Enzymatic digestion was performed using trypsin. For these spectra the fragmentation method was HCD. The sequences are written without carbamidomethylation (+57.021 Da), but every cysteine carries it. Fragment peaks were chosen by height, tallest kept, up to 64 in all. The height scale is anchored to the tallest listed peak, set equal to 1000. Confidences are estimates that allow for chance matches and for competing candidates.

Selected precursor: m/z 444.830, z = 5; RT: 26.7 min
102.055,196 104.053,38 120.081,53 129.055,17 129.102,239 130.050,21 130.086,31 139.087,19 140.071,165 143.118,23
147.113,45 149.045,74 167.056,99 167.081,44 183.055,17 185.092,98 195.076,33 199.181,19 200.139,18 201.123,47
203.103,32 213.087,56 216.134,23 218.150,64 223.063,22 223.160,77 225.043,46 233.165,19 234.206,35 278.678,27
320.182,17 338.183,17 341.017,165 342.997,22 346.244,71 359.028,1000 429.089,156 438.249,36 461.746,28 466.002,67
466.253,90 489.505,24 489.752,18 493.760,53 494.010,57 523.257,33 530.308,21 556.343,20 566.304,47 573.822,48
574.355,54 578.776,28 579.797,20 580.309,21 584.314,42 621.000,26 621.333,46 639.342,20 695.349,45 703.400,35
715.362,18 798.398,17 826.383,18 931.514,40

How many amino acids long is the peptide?
19 residues.

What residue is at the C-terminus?
K (lysine).

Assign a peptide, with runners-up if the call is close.
ETEGLRQEMSKDLEEVKAK (prob. 99%)

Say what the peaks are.
102.06 a1, 104.05 imm(M), 129.10 y1-18, 130.09 y1-17, 147.11 y1, 200.14 y2-18, 201.12 y2-17, 203.10 a2, 213.09 b2-18, 218.15 y2, 223.16 y4(2+), 278.68 y5-18(2+), 346.24 y3, 466.25 y8(2+), 530.31 y9(2+), 556.34 y5-18, 573.82 y10(2+), 574.36 y5, 621.00 y16(3+), 621.33 y16(3+) isotope, 639.34 y11(2+), 695.35 y12-17(2+), 703.40 y6, 931.51 y8

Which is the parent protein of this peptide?
Apolipoprotein A-I (APOA1, P02647), residues 102 to 120.

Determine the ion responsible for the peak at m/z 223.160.
For m/z 223.160, the assignment is y4(2+): the last 4 residues (VKAK), charge 2+.

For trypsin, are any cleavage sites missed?
3 left uncut: after R6, K11 and K17.

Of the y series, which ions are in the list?
y1, y2, y3, y4, y5, y6, y8, y9, y10, y11 and y16.